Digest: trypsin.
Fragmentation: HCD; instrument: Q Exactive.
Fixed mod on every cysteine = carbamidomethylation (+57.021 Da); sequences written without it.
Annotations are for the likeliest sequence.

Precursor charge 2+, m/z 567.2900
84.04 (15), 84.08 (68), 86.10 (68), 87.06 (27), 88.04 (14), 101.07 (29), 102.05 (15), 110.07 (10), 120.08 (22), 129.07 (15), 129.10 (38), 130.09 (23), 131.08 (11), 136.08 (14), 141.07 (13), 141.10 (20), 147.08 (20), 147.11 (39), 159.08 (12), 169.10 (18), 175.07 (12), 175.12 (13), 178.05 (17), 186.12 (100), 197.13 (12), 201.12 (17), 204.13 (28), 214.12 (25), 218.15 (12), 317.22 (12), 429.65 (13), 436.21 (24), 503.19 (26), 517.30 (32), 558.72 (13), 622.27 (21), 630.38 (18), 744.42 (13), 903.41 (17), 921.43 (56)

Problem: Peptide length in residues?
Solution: 11 residues.

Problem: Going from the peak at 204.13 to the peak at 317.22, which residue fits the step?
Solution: The peaks are 113.09 apart, matching leucine or isoleucine (L/I) with residue mass 113.08.

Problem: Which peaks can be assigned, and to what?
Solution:
  147.11 y1 +K
  204.13 y2 +G
  317.22 y3 +L
  744.42 y7
  175.07 b2 +SS
  129.10 y1-H2O
  130.09 y1-NH3
  186.12 y2-H2O
  147.08 a2
  84.04 Q-NH3 immonium
  84.08 K-NH3 immonium
  86.10 L/I immonium
  87.06 N immonium
  88.04 D immonium
  101.07 Q immonium

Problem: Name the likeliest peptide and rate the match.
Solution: SSNTDAQLLGK (99%)